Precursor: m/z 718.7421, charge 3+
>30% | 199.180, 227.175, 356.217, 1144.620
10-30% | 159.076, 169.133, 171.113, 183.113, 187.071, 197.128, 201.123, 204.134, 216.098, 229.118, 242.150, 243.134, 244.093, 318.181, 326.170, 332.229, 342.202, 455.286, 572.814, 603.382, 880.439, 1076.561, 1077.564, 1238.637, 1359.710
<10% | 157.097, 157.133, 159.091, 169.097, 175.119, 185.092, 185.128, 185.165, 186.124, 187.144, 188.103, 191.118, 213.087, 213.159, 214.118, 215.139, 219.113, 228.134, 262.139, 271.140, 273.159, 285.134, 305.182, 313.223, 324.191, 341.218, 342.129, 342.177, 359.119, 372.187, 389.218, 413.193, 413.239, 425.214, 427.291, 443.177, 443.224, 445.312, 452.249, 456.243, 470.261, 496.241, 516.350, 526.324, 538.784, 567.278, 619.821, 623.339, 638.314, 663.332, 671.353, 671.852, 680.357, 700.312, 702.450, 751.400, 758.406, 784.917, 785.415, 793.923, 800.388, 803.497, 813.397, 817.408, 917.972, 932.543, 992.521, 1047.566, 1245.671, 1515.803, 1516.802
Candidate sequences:
1. LIEVIAGVNTPDETVSAIKK[Carbamidomethyl] [0.70]
Annotation:
157.097 internal-GV
157.133 internal-IA-CO
159.076 internal-SA
183.113 internal-TV-H2O
185.092 internal-PD-CO
185.128 internal-IA
185.165 internal-VI-CO
186.124 y1-H2O
188.103 internal-NT-CO
199.180 a2
201.123 internal-TV
204.134 y1
213.087 internal-PD
213.159 internal-VI
214.118 internal-VN
215.139 internal-IE-CO
216.098 internal-NT
227.175 b2
228.134 internal-AGV
229.118 internal-EV
242.150 internal-IAG
243.134 internal-IE
271.140 internal-GVN
313.223 internal-AIK
324.191 internal-IEV-H2O
332.229 y2
341.218 internal-VIAG
342.129 internal-PDE
342.177 internal-AGVN
342.202 internal-IEV
356.217 b3
372.187 internal-GVNT
413.239 internal-EVIA
427.291 a4
443.177 internal-TPDE
445.312 y3
455.286 b4
516.350 y4
572.814 y10^2+
603.382 y5
623.339 y11^2+
671.353 y12-H2O^2+
680.357 y12^2+
702.450 y6
758.406 y14^2+
784.917 y15-H2O^2+
785.415 y15-NH3^2+
793.923 y15^2+
803.497 y7
932.543 y8
1047.566 y9
1144.620 y10
1245.671 y11
1359.710 y12
1515.803 y14
1516.802 y14 M+1

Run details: The sample derives from Roseburia intestinalis L1-82. Sample details: strain: L1-82; genome: PRJNA30005; medium: YCFA with 0.5% glucose; time: mid-exponential phase. Digestion was done with trypsin. Note that the data were acquired on Q Exactive with HCD fragmentation.